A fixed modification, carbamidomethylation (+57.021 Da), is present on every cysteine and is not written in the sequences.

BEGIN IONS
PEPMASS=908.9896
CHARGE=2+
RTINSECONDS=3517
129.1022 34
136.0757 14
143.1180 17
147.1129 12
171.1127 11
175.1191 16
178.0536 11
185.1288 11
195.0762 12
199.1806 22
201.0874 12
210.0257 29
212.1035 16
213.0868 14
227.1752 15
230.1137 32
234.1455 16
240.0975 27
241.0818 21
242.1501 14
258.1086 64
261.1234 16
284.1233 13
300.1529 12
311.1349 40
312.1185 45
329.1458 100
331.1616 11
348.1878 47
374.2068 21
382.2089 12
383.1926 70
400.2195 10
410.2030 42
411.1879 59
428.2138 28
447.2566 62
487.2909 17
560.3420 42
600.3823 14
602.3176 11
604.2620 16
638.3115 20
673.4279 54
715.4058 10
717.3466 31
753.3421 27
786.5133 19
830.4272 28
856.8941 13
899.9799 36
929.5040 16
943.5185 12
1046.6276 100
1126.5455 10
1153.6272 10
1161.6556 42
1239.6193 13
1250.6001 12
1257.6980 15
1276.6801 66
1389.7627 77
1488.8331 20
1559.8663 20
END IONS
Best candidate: QEAVLDDPYILIVNSK, 0.99
Modified residues: none
Molecular formula: C82H133N19O27
Theoretical neutral mass: 1815.9618 Da
Matched intensity: 77%
Backbone bonds with an ion: 13 of 15
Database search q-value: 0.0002
Order taken from the database: Q1-E2, P8-Y9
Assigned peaks:
m/z 147.1129: y1
m/z 234.1455: y2
m/z 348.1878: y3
m/z 447.2566: y4
m/z 560.3420: y5
m/z 673.4279: y6
m/z 786.5133: y7
m/z 1046.6276: y9
m/z 1161.6556: y10
m/z 1276.6801: y11
m/z 1389.7627: y12
m/z 1488.8331: y13
m/z 1559.8663: y14
m/z 258.1086: b2
m/z 329.1458: b3
m/z 428.2138: b4
m/z 129.1022: y1-H2O
m/z 331.1616: y3-NH3
m/z 240.0975: b2-H2O
m/z 241.0818: b2-NH3
m/z 311.1349: b3-H2O
m/z 312.1185: b3-NH3
m/z 410.2030: b4-H2O
m/z 411.1879: b4-NH3
m/z 638.3115: b6-H2O
m/z 753.3421: b7-H2O
m/z 1126.5455: b10-H2O
m/z 1239.6193: b11-H2O
m/z 230.1137: a2
m/z 400.2195: a4
m/z 899.9799: precursor-H2O++
m/z 143.1180: internal AV-CO
m/z 171.1127: internal AV
m/z 199.1806: internal IL-CO
m/z 201.0874: internal EA
m/z 213.0868: internal DP
m/z 227.1752: internal IL
m/z 261.1234: internal PY
m/z 374.2068: internal PYI
m/z 487.2909: internal PYIL
m/z 136.0757: imm. Y

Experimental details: Source species: Frankia alni. Conditions of this sample: strain: ACN14a. The digest was prepared with trypsin. Measured on Q Exactive HF.